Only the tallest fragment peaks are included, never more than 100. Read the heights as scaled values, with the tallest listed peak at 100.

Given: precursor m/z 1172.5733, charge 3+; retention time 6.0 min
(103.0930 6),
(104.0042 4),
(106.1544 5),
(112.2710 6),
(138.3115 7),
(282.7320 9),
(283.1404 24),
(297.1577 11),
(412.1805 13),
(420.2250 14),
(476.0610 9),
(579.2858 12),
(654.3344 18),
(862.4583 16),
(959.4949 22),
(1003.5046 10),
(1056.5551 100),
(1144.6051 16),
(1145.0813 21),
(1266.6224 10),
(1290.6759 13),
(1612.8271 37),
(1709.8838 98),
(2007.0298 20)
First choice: AATEGVGEAAQGGEPGQPAQPPPQPHPPPPQQQHK, 60%
Measured neutral mass: 3514.698 Da
Ion assignments: 283.1404 PGQ internal; 297.1577 QPA internal; 412.1805 b5-H2O; 420.2250 QPPP internal; 579.2858 PPQQQ internal; 654.3344 PPPQPH internal; 862.4583 y7; 959.4949 y8; 1003.5046 y18^2; 1056.5551 y9; 1144.6051 y21^2; 1290.6759 y11; 1612.8271 y14; 1709.8838 y15

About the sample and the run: The digest was prepared with trypsin. Spectrometer: Orbitrap Fusion Lumos.